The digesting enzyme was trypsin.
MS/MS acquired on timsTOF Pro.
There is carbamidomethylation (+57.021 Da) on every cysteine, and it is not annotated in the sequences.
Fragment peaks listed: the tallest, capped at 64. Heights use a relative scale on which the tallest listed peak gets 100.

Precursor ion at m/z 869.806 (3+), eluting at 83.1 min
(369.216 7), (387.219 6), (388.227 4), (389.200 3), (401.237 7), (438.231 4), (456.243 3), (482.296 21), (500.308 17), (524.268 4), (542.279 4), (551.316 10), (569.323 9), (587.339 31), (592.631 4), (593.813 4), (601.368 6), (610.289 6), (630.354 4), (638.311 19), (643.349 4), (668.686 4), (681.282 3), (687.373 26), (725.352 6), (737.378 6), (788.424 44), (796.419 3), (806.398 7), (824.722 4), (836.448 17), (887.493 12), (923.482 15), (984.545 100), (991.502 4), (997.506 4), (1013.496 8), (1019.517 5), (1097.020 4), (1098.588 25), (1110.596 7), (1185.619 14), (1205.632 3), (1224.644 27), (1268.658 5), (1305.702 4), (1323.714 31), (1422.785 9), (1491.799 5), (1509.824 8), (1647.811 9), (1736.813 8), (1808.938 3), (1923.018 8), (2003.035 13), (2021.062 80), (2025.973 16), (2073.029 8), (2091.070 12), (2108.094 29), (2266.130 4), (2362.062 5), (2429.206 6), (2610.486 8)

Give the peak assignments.
388.227 (y3 +NVR), 630.354 (y5 +EL), 687.373 (y6 +G), 788.424 (y7 +T), 887.493 (y8 +V), 984.545 (y9 +P), 1098.588 (y10 +N), 1185.619 (y11 +S), 2021.062 (y19), 2108.094 (y20 +S), 387.219 (b4), 500.308 (b5 +L), 587.339 (b6 +S), 1110.596 (b11), 1224.644 (b12 +N), 1323.714 (b13 +V), 1422.785 (b14 +V), 1509.824 (b15 +S), 1808.938 (y17-18), 2003.035 (y19-18), 2091.070 (y20-17), 369.216 (b4-18), 482.296 (b5-18), 569.323 (b6-18), 1305.702 (b13-18), 1491.799 (b15-18), 389.200 (internal-TSLS), 401.237 (internal-VTSL), 456.243 (internal-ELNV), 524.268 (internal-PPTDL), 638.311 (internal-PPTDLN)

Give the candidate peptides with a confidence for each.
VVTSLSPPTDLNVVSNPVTGELNVR [confident]

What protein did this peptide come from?
Fibronectin (A0A8C1RJK7, Cyprinus carpio), residues 1170 to 1194; the same sequence is also encoded elsewhere (other genes: 22).

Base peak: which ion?
For m/z 984.545, the assignment is y9: the last 9 residues (PVTGELNVR), charge 1+.

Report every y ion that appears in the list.
y3, y5, y6, y7, y8, y9, y10, y11, y19 and y20.